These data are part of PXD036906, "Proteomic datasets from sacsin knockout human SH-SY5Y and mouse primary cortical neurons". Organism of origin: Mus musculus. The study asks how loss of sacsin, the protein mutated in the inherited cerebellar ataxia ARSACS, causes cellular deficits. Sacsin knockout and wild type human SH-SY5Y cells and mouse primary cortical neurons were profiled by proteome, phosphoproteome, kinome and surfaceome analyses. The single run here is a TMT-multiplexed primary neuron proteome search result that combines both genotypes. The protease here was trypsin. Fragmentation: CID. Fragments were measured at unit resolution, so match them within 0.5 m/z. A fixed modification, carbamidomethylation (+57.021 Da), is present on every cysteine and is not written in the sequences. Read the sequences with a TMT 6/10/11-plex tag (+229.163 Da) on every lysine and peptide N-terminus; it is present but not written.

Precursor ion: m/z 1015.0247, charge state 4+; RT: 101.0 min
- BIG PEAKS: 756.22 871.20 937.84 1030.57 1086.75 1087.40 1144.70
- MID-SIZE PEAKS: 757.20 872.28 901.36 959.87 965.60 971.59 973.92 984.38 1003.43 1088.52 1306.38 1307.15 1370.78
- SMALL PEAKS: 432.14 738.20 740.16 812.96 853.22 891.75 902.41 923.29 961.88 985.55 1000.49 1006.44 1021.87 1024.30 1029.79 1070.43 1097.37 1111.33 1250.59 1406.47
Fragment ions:
1000.49 y7
1006.44 y17²⁺
1070.43 y19²⁺ +GA
1030.57 b8
901.36 b7 or y6
Best hit: NGQESGVEIGIDTIQFGAPASNGNENEVVPVLSEK
Confidence in the match: low
Precursor neutral mass: 4056.070 Da